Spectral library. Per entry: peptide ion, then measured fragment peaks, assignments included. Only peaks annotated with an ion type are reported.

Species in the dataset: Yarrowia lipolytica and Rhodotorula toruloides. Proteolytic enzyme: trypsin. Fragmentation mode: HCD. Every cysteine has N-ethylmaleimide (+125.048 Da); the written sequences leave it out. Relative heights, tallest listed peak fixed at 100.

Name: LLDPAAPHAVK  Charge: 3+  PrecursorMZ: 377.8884
110.070	7	Imm-H
129.101	11	y(1)-H2O
130.086	12	y(1)-NH3
141.101	20	PA-CO internal
147.112	17	y(1)
169.096	25	PA internal
185.091	34	DP-CO internal
199.180	87	a(2)
201.122	10	LD-CO internal
209.103	8	HA internal
213.086	22	DP internal
227.175	21	b(2)
229.117	10	LD internal
235.118	27	PH internal
240.134	11	PAA internal
246.180	10	y(2)
276.168	8	y(5) 2+
284.124	34	DPA internal
306.155	13	APH internal
317.217	14	y(3)
342.202	8	b(3)
355.161	10	DPAA internal
395.732	100	y(8) 2+
405.224	19	PHAV internal
454.277	19	y(4)
545.282	12	PAAPHA internal
551.330	88	y(5)
622.367	56	y(6)
693.404	69	y(7)
790.456	22	y(8)
Certainty: very high, 99%

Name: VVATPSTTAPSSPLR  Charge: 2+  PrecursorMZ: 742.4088
171.149	20	a(2)
173.092	5	AT internal
175.119	4	y(1)
199.144	18	b(2)
270.182	14	b(3)
272.160	4	VAT internal
343.234	3	a(4)
353.222	5	b(4)-H2O
371.230	13	b(4)
557.301	19	y(11) 2+
607.828	9	y(12) 2+
634.340	7	y(13)-H2O 2+
656.376	23	y(6)
727.412	6	y(7)
733.407	9	precursor-H2O 2+
929.509	8	y(9)
1016.544	11	y(10)
1113.595	100	y(11)
1214.638	8	y(12)
1285.680	18	y(13)
Certainty: very high, 99%

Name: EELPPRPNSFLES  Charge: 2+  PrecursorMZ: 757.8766
120.080	12	Imm-F
217.081	54	y(2)-H2O
231.096	18	a(2)
235.091	16	y(2)
241.081	15	b(2)-H2O
243.132	15	EL internal
259.091	60	b(2)
372.176	14	b(3)
572.292	61	y(10) 2+
584.294	21	b(10) 2+
705.357	14	b(12) 2+
748.872	12	precursor-H2O 2+
1002.498	12	b(9)-H2O
1020.510	12	b(9)
1046.527	18	y(9)
1143.578	100	y(10)
1149.563	25	b(10)-H2O
1167.578	42	b(10)
1252.668	19	a(11)
1262.638	12	b(11)-H2O
1280.656	48	b(11)
Certainty: very high, 99%